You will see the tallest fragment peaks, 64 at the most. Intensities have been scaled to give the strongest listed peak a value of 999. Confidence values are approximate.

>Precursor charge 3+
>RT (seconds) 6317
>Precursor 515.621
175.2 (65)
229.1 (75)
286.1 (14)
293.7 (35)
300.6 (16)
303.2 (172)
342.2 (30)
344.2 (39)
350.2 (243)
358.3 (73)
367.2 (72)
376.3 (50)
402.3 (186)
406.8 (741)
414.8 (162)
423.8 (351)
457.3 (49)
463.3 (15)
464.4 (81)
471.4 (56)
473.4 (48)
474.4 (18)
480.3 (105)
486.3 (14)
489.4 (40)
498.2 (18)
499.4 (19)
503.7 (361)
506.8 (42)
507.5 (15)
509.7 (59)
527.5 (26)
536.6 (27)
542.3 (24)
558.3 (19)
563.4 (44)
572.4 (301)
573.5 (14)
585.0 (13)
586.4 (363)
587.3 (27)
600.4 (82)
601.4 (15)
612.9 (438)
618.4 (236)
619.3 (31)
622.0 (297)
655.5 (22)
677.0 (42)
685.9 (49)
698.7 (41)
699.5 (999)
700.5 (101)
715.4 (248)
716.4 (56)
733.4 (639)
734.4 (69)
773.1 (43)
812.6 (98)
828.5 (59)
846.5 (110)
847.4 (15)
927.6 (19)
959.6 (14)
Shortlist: {"[+229.1629]-NLEILDDTVQR": "99%"}
Mods: a TMT 6/10/11-plex tag on the N-terminus | Elemental formula: C63[13C]4H114N17[15N]O23 | Bond coverage: 9 of 10 | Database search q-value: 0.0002 | Protein: Bifunctional 3'-5' exonuclease/ATP-dependent helicase WRN (WRN, Q14191) | Taxon: Homo sapiens | Precursor neutral mass: 1543.841 Da | Order not fixed by the main ion series: D7-T8
Peak identities:
175.2  y1
303.2  y2
402.3  y3
618.4  y5
733.4  y6
367.2  y6^2
846.5  y7
423.8  y7^2
959.6  y8
480.3  y8^2
344.2  b1
457.3  b2
586.4  b3
699.5  b4
350.2  b4^2
812.6  b5
406.8  b5^2
927.6  b6
464.4  b6^2
572.4  b8^2
622.0  b9^2
685.9  b10^2
600.4  y5-18
715.4  y6-18
358.3  y6-18^2
828.5  y7-18
414.8  y7-18^2
471.4  y8-18^2
563.4  b8-18^2
612.9  b9-18^2
677.0  b10-18^2
587.3  b3 isotope
601.4  y5-18 isotope
619.3  y5 isotope
700.5  b4 isotope
734.4  y6 isotope
847.4  y7 isotope

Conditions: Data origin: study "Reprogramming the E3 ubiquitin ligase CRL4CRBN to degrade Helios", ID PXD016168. Material from Homo sapiens was analysed. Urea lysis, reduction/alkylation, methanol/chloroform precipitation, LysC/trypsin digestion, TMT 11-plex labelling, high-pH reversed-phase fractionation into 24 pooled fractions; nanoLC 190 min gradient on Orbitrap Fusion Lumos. Sample details: run type: fraction series; strain: Jurkat; material: cells; health: T-cell acute lymphoblastic leukemia cell line; time: 4 hours; tmt channels: vehicle (DMSO) x3, ALV1 1 µM, ALV2 1 µM; fraction: 15. Digestion of the proteins employed trypsin. Acquired on Orbitrap Fusion Lumos with CID. Fragment tolerance: 0.5 m/z.